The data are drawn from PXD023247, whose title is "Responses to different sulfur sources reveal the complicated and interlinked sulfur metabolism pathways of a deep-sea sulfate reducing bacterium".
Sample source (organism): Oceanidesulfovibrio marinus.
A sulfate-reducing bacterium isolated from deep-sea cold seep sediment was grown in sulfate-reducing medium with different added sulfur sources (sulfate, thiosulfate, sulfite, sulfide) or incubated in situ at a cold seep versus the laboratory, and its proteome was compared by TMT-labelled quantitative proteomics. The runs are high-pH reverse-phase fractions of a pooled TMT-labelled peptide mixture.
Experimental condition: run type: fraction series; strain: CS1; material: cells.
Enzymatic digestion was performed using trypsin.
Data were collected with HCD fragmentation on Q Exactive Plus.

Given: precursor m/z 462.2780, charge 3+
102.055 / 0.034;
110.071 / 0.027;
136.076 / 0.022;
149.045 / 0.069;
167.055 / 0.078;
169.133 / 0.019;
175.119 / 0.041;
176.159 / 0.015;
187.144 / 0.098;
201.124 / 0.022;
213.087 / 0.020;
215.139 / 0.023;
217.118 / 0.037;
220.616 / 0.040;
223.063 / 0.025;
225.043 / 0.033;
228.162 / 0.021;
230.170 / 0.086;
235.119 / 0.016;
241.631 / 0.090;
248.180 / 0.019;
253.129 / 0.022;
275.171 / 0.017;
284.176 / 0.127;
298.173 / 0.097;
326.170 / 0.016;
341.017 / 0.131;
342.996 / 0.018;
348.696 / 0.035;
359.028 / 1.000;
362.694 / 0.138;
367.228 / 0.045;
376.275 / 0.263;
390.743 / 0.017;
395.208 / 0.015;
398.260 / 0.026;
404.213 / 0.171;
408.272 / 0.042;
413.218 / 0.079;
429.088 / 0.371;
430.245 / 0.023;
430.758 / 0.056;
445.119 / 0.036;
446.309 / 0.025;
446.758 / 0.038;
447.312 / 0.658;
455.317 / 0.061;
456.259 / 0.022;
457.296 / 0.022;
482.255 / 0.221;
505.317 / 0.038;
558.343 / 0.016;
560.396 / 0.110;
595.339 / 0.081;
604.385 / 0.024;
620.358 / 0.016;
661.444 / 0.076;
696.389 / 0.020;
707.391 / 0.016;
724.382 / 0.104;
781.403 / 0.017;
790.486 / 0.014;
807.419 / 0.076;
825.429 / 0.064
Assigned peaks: 102.055 is imm E, 110.071 is imm H, 187.144 is internal-TI-CO, 215.139 is internal-TI, 230.170 is intact tag, 241.631 is b2^2+, 298.173 is b3^2+, 362.694 is b4^2+, 367.228 is b1, 376.275 is y1, 404.213 is b5-H2O^2+, 413.218 is b5^2+, 447.312 is y2, 482.255 is b2, 560.396 is y3, 595.339 is b3, 661.444 is y4, 696.389 is a4, 724.382 is b4, 790.486 is y5, 807.419 is b5-H2O, 825.429 is b5
Candidate sequences:
1. [TMT6plex]-HDLETIAK[TMT6plex] - firm, 99%
Modifications: a TMT 6/10/11-plex tag on the N-terminus and a TMT 6/10/11-plex tag on K8
Calculated mass: 1383.8128 Da
Bonds covered: 7 of 7
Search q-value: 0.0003